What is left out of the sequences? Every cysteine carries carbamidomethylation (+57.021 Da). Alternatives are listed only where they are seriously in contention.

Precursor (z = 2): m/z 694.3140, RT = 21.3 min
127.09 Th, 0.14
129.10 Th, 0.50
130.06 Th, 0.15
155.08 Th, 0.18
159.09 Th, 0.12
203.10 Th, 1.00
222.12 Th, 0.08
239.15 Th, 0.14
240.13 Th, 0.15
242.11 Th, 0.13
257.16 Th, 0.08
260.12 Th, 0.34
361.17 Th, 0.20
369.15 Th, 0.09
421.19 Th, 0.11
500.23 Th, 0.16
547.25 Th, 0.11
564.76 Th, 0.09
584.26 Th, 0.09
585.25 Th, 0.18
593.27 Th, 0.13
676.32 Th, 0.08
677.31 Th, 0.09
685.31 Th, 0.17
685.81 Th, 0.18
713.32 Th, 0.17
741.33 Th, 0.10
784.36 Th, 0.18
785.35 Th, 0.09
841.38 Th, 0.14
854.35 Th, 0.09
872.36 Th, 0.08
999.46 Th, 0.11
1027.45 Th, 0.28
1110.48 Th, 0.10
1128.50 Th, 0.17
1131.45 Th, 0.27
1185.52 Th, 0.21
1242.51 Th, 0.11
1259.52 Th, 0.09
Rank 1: KQSESSHGWTGPS (prob. 0.99)
Modified residues: none; Precursor mass error: -2.1 ppm; Bonds covered: 8 of 12; Protein: Filaggrin (FLG, P20930); Protein positions: 801-813; Order taken from the database: S3-S6, P12-S13
Interpreted peaks: y2 at 203.10, y3 at 260.12, b9 at 1027.45, b11 at 1185.52, y4 at 361.17, GP internal at 155.08, b7 at 784.36, prec-H2O++ M+1 at 685.81, b10 at 1128.50, prec-H2O++ at 685.31, b2-NH3 at 240.13, b8 at 841.38, GP-CO internal at 127.09, b2-H2O at 239.15, y3-H2O at 242.11, b11++ at 593.27, imm W at 159.09, y5 at 547.25, b8++ at 421.19, a9 at 999.46, y7 at 741.33, b10-H2O at 1110.48, b10++ at 564.76, SSHG internal at 369.15, y12 at 1259.52, b11-H2O++ at 584.26, b2 at 257.16

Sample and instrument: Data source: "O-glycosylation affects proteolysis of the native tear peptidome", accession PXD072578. Source organism: Homo sapiens. The sample: material: tear fluid; extract: endogenous peptides (10 kDa filtrate). Measurement was carried out with no protease digestion. Precursors were fragmented using HCD; instrument: Orbitrap Eclipse.